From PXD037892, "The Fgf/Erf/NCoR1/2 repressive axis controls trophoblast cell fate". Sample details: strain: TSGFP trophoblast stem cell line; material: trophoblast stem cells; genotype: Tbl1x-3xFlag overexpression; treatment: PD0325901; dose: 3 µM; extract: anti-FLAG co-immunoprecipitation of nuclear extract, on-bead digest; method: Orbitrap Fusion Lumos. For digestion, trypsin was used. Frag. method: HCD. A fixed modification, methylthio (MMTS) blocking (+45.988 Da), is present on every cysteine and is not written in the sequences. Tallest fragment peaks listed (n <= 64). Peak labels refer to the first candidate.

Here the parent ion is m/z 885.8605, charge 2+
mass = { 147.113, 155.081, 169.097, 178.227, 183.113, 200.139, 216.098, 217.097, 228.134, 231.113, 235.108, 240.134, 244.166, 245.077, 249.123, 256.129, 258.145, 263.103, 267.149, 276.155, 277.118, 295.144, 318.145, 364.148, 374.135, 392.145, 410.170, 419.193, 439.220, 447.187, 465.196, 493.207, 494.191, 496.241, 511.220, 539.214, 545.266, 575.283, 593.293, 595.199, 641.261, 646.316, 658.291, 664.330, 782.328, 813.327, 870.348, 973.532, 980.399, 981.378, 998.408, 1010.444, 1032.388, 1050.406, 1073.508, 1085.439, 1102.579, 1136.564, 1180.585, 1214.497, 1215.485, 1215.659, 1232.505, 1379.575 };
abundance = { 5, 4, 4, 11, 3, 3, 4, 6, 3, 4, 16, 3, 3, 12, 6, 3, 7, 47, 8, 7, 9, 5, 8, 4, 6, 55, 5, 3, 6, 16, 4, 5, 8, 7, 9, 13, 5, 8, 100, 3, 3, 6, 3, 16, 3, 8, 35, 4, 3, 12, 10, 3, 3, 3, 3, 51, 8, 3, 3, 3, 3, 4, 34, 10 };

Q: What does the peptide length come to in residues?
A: A total of 15 residues.

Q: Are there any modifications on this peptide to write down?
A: No, none.

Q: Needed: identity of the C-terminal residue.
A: K, lysine.

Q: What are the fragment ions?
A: 147.113 = y1 +K | 276.155 = y2 +E | 439.220 = y3 +Y | 496.241 = y4 +G | 593.293 = y5 +P | 664.330 = y6 +A | 813.327 = y7 +C | 870.348 = y8 +G | 998.408 = y9 +Q | 1085.439 = y10 +S | 1232.505 = y11 +F | 1379.575 = y12 +F | 263.103 = b2 +FD | 392.145 = b3 +E | 539.214 = b4 +F | 258.145 = y2-H2O | 575.283 = y5-H2O | 646.316 = y6-H2O | 980.399 = y9-H2O | 981.378 = y9-NH3 | 1214.497 = y11-H2O | 1215.485 = y11-NH3 | 374.135 = b3-H2O | 235.108 = a2 | 364.148 = a3 | 511.220 = a4 | 155.081 = internal PG | 169.097 = internal AP | 216.098 = internal SQ | 245.077 = internal DE | 249.123 = internal EF-CO | 267.149 = internal FF-CO | 277.118 = internal EF | 295.144 = internal FF | 318.145 = internal PGY | 447.187 = internal PGYE

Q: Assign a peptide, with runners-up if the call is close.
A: FDEFFSQGCAPGYEK - confident

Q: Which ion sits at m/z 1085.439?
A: The peak at m/z 1085.439 belongs to y10, i.e. the last 10 residues (SQGCAPGYEK), charge 1+.

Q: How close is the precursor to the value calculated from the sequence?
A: Referenced to the computed m/z of 885.8605, the error is -0.1 ppm.

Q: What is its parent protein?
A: Serotransferrin (Tf, Q921I1), residues 498 to 512 (not unique: other genes encoding it, 1).

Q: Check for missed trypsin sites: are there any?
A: No, none.